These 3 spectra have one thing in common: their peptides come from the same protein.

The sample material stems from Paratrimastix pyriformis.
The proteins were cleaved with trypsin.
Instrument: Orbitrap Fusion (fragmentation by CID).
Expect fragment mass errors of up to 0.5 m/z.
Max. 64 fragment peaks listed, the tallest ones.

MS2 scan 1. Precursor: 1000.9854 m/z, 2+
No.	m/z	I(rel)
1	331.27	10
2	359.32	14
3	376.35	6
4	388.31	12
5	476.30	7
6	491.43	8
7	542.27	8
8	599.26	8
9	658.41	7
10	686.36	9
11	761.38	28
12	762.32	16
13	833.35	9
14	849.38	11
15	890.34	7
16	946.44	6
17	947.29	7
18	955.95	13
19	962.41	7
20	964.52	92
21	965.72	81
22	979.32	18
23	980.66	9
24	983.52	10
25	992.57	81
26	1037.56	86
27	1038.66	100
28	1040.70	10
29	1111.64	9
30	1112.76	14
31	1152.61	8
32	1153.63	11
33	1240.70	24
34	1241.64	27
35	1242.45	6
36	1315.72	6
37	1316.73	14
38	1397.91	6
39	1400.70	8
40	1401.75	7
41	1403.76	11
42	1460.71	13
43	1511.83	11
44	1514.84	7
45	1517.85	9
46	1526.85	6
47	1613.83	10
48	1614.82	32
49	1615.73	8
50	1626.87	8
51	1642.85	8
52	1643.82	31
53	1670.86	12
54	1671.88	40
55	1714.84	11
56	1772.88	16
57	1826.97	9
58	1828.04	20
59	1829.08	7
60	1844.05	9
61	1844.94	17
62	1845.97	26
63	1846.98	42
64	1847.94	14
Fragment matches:
  331.27 b1
  359.32 y3
  388.31 b2
  542.27 b4
  599.26 b5
  686.36 b6
  761.38 y6
  762.32 y6 isotope
  849.38 b7
  890.34 y7
  946.44 b8-H2O
  964.52 b8
  1037.56 y8
  1111.64 b9
  1152.61 y9
  1240.70 b10
  1315.72 y10
  1400.70 b11
  1401.75 b11 isotope
  1613.83 y14
  1614.82 a13
  1642.85 b13
  1670.86 y15
  1826.97 b15
Best match: (+229.16)-TGPGGSYDFEC(+57.02)LEALR
Probability: 99%

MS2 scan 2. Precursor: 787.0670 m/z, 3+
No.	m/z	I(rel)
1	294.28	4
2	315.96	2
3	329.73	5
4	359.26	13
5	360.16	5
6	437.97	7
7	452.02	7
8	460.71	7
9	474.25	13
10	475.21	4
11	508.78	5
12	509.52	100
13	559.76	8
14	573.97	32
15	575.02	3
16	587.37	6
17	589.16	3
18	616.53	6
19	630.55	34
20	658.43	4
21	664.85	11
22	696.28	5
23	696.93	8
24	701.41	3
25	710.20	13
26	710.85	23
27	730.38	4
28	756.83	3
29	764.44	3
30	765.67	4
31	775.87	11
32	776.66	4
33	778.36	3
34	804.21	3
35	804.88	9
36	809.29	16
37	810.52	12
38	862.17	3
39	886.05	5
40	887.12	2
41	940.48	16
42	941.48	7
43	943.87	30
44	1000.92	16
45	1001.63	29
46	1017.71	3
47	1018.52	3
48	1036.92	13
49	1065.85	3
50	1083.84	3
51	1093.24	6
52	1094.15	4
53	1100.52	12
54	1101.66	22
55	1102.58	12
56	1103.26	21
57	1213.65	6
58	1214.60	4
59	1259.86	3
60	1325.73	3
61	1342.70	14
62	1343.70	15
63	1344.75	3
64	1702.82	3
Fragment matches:
  294.28 b1++
  329.73 b2++
  359.26 y3
  452.02 b4++
  474.25 y4
  475.21 y4 isotope
  509.52 b5++
  573.97 b6++
  587.37 b1
  630.55 a2
  658.43 b2
  701.41 b8-H2O++
  710.85 b8++
  775.87 b9++
  804.88 b10++
  809.29 y7
  886.05 b11++
  940.48 y8
  941.48 y8 isotope
  943.87 b12++
  1000.92 b13++
  1017.71 b5
  1018.52 b5 isotope
  1036.92 b14++
  1093.24 b15++
  1100.52 y9
  1213.65 y10
  1214.60 y10 isotope
  1259.86 b7
  1342.70 y11
Best match: (+229.16)-K(+229.16)APFDELC(+57.02)MGYDDALR
Probability: 99%

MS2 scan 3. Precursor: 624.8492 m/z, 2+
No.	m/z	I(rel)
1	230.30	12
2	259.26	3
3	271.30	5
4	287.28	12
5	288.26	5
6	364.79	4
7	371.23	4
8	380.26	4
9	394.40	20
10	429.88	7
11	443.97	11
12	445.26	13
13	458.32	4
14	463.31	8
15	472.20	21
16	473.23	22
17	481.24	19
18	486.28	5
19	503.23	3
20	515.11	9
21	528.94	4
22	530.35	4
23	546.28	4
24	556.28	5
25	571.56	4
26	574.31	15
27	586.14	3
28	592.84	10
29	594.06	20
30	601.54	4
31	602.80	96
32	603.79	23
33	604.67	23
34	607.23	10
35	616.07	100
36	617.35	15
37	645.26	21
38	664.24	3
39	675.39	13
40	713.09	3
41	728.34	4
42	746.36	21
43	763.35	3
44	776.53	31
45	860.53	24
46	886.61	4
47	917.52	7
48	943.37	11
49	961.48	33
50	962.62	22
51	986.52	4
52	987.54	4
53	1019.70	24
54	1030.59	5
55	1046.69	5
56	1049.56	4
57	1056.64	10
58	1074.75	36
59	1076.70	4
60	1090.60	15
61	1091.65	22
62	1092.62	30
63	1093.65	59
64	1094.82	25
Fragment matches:
  259.26 a1
  271.30 y2-NH3
  287.28 b1
  371.23 y3-H2O
  445.26 a2
  473.23 b2
  486.28 y4-NH3
  503.23 y4
  546.28 a3
  556.28 b3-H2O
  574.31 b3
  616.07 parent-H2O++
  617.35 a4
  645.26 b4
  675.39 y6
  728.34 b5-H2O
  746.36 b5
  776.53 y7
  860.53 b6
  943.37 b7-H2O
  961.48 b7
  1046.69 a8
  1056.64 b8-H2O
  1074.75 b8
Best match: (+229.16)-GWTATNTLR
Probability: 99%

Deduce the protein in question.
Serine/threonine-protein kinase CTR1 (PAPYR_4122, A0ABQ8UKI7).